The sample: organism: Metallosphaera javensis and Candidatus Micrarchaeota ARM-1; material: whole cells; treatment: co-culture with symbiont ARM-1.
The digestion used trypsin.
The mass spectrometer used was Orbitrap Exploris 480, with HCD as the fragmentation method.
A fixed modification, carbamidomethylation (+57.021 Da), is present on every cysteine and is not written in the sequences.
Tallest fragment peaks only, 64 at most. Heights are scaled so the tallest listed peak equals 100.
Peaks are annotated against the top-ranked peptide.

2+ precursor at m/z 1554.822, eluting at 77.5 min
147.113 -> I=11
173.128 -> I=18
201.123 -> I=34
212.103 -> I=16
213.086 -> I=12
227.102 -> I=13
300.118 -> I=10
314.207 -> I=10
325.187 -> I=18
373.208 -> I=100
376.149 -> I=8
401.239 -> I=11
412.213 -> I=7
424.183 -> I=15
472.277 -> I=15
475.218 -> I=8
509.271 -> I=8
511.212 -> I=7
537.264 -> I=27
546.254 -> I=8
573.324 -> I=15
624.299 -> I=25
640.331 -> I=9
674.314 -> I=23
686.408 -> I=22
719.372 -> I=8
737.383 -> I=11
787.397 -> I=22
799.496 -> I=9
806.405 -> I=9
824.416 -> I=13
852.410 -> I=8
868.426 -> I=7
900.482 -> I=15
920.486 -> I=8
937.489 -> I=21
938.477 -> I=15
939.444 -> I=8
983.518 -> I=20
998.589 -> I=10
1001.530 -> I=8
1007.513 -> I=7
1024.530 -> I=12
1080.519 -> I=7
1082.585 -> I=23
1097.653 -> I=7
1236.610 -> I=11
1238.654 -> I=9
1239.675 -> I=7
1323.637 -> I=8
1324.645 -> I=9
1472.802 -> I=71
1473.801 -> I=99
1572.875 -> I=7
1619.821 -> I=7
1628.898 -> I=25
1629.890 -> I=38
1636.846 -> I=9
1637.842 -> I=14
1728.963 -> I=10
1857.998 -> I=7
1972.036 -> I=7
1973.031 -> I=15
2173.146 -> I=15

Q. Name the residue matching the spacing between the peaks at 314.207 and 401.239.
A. The difference is 87.032, which corresponds to serine (S), residue mass 87.032.

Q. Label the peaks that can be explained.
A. y1 at 147.113, y3 at 373.208, y4 at 472.277, y5 at 573.324, y6 at 686.408, y7 at 799.496, y9 at 998.589, y10 at 1097.653, y13 at 1472.802, y15 at 1628.898, y18 at 1972.036, b2 at 201.123, b3 at 314.207, b4 at 401.239, b8 at 824.416, b10 at 1024.530, b16 at 1636.846, b8-H2O at 806.405, b10-NH3 at 1007.513, b16-NH3 at 1619.821, a2 at 173.128, internal PN at 212.103, internal PD at 213.086, internal PE at 227.102, internal SPD at 300.118, internal PNI at 325.187, internal PYD at 376.149, internal PDPN at 424.183, internal VPYD at 475.218, internal PDPNI at 537.264, internal PYDVA at 546.254, internal PDPNIS at 624.299, internal PNISID at 640.331, internal PYDVAQ at 674.314, y13 isotope at 1473.801, y15 isotope at 1629.890, b16 isotope at 1637.842, y18 isotope at 1973.031

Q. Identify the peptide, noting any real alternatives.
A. TVISPDPNISIDEVGVPYDVAQILTVPEK
Confidence in the match: confident, 99%

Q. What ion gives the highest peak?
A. m/z 373.208 represents y3, namely the last 3 residues (PEK), charge 1+.

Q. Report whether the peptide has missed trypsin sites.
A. Missed cleavages: none.